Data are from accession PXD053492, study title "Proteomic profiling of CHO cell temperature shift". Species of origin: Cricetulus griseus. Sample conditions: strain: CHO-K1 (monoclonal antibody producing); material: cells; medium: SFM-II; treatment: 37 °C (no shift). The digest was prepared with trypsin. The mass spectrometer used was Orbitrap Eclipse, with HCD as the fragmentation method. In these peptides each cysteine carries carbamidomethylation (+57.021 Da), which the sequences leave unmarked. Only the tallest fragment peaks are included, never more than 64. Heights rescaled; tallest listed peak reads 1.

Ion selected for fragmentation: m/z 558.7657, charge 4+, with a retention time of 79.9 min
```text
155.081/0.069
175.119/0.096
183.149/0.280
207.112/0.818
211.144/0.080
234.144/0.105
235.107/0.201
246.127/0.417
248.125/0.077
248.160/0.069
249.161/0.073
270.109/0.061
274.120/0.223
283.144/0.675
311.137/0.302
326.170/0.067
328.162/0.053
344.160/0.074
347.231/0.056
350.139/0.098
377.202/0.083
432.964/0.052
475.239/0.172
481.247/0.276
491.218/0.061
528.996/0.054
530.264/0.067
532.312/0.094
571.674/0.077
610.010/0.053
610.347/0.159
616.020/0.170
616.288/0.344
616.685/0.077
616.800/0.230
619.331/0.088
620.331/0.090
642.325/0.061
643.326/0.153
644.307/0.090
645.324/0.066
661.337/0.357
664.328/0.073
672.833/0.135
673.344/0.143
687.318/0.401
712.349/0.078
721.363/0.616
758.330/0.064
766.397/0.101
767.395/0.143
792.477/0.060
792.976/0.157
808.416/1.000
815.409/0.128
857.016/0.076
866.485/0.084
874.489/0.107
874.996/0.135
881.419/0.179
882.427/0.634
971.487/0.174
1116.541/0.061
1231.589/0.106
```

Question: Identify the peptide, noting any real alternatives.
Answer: {"[Gln->pyro-Glu]-QAQYLGM[Oxidation]PIDGPFKPDHYR": "99%"}

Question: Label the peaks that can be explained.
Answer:
| m/z | ion |
|---|---|
| 155.08 | a(2) |
| 175.12 | y(1) |
| 270.11 | DGP internal |
| 283.14 | a(3) |
| 311.14 | b(3) |
| 326.17 | PID internal |
| 344.16 | y(5)^2 |
| 475.24 | y(3) |
| 481.25 | y(12)^3 |
| 530.26 | y(8)^2 |
| 616.29 | y(10)^2 |
| 644.31 | b(6) |
| 664.33 | y(11)-NH3^2 |
| 672.83 | y(11)^2 |
| 687.32 | y(5) |
| 712.35 | y(12)-H2O^2 |
| 721.36 | y(12)^2 |
| 815.41 | y(6) |
| 1116.54 | y(9) |
| 1231.59 | y(10) |
Probably mixed in: SFDFEIETK, charge 2, m/z 558.27; its peaks: b(2) 235.11, y(2) 248.16, y(3) 377.20, y(5) 619.33, y(6) 766.40, y(7) 881.42